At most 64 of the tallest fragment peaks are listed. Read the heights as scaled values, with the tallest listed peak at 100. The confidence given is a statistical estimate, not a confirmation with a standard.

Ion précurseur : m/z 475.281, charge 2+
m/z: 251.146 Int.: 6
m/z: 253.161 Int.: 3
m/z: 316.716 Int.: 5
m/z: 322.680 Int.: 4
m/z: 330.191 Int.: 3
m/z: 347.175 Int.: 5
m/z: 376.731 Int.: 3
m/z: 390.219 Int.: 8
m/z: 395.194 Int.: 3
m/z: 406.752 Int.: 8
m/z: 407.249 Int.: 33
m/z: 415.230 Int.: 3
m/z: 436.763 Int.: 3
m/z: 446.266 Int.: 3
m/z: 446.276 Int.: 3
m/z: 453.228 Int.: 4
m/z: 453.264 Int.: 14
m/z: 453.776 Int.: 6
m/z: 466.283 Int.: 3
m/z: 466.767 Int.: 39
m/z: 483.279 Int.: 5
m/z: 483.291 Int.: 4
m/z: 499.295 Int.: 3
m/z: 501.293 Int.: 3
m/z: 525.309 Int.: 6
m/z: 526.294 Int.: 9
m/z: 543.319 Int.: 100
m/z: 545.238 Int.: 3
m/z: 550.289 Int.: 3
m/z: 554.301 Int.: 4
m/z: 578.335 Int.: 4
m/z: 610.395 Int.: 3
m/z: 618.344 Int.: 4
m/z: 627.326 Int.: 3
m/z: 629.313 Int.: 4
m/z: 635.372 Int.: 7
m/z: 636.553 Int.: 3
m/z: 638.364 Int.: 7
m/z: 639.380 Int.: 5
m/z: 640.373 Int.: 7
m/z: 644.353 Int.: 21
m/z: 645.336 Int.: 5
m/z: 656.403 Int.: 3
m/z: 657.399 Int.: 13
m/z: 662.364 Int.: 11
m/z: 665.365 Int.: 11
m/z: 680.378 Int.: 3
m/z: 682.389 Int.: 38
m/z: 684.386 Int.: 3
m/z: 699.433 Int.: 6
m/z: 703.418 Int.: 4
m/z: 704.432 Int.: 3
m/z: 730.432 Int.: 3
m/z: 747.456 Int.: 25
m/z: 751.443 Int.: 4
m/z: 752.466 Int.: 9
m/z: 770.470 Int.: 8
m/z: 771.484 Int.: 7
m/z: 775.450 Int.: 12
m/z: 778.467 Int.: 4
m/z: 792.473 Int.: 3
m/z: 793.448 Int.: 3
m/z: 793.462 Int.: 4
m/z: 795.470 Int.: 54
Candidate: HLRPGTLR
ID confidence: near certain
Molecular formula: C41H72N16O10
Calculated mass: 948.5617 Da
Backbone bonds with an ion: 6 of 7
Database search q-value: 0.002
Neutral mass: 948.547 Da
Order not fixed by the main ion series: G5-T6
Labelled peaks: 251.146 -> b2 | 322.680 -> b6-H2O 2+ | 390.219 -> b3-NH3 | 406.752 -> y7 2+ | 407.249 -> b3 | 446.276 -> y4 | 466.283 -> prec-H2O 2+ | 466.767 -> prec-NH3 2+ | 525.309 -> y5-H2O | 526.294 -> y5-NH3 | 543.319 -> y5 | 644.353 -> b6-H2O | 645.336 -> b6-NH3 | 662.364 -> b6 | 682.389 -> y6-NH3 | 699.433 -> y6 | 747.456 -> a7 | 775.450 -> b7 | 795.470 -> y7-NH3

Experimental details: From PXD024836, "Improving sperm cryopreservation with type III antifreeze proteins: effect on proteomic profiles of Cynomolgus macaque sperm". Sample conditions: organism: Macaca fascicularis; material: sperm. Digestion was done with trypsin. The instrument in this experiment was timsTOF Pro.